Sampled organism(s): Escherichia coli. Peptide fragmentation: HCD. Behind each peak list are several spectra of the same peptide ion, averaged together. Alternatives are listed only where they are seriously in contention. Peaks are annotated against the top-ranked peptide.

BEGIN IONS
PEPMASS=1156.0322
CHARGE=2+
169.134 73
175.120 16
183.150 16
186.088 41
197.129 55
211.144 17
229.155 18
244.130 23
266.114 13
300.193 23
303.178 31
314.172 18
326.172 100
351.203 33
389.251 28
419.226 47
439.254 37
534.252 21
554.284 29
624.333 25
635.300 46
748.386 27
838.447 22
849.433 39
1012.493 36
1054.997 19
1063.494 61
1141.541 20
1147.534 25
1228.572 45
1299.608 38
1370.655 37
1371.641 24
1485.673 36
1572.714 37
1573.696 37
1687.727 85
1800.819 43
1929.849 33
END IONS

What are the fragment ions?
ion	m/z
int. PV-CO	169.134
b2	186.088
int. PV	197.129
y2-NH3	244.130
b3-NH3	266.114
int. PVE	326.172
y4	419.226
int. PVEL	439.254
y5	534.252
int. PVELN(deam)	554.284
b6	624.333
y6	635.300
y7	748.386
y8	849.433
y20²⁺	1063.494
y10	1141.541
prec-NH3²⁺	1147.534
y11	1228.572
y13	1370.655
y13+i	1371.641
y14	1485.673
y15	1572.714
y15+i	1573.696
y16	1687.727
y17	1800.819
y18	1929.849

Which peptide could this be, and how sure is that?
1. GQPVELN(deam)SDAASEYTLTDGTNK | confident, 99%